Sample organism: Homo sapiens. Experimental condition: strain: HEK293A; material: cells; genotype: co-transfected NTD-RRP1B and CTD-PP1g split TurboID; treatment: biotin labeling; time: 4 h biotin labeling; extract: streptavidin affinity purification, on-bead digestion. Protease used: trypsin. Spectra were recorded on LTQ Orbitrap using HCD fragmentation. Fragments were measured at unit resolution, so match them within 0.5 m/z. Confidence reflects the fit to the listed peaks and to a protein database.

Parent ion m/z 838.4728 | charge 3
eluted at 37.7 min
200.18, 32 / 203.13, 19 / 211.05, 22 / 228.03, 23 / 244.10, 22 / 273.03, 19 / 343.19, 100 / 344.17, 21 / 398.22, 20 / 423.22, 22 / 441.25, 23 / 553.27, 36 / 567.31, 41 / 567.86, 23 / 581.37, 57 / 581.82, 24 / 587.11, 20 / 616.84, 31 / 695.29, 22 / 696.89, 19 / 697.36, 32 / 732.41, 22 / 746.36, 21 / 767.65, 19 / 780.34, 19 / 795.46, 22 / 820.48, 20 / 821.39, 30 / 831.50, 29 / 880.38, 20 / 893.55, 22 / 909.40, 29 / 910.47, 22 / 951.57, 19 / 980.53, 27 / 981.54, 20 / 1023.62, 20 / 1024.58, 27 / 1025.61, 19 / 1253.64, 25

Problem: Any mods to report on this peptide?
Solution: No modifications to list.

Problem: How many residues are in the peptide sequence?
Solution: 23 residues.

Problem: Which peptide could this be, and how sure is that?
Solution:
- AQKLLHYLGHVMVNGPTTPIPVK, probability 99%

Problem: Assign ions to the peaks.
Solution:
200.18,b2
343.19,y3
423.22,b4-H2O
441.25,b4
553.27,y5
581.37,b10²⁺
587.11,b16³⁺
746.36,b13²⁺
821.39,y16-H2O²⁺
831.50,b15²⁺
880.38,b16²⁺
909.40,y9
980.53,y18²⁺
1023.62,y10
1024.58,b9
1025.61,b9 13C
1253.64,y12